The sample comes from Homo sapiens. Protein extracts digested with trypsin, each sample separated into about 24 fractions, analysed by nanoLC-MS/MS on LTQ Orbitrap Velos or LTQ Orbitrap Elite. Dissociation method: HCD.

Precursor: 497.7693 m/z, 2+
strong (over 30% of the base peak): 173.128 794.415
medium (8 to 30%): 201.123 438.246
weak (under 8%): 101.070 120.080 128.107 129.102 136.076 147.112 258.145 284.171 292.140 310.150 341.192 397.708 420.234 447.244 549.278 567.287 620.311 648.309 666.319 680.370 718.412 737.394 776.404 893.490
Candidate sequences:
1. TVGGLEPGHK: 99%
Modifications: none; Formula: C43H71N13O14; Monoisotopic mass: 993.5243 Da; Precursor error: -0.3 ppm; Cleavages seen: 9 of 9; Protein match: Tenascin-X (TNXB, P22105); Position in protein: 1426-1435; Observed mass: 993.524 Da; Order not shown by the fragments: none
Assigned peaks: y1-H2O 129.10 | y1 147.11 | a2 173.13 | b2 201.12 | b3 258.15 | y2 284.17 | int(PGH) 292.14 | y3 341.19 | y8²⁺ 397.71 | y4-H2O 420.23 | y4 438.25 | y9²⁺ 447.24 | y5-H2O 549.28 | y5 567.29 | y6 680.37 | y7 737.39 | y8-H2O 776.40 | y8 794.42 | y9 893.49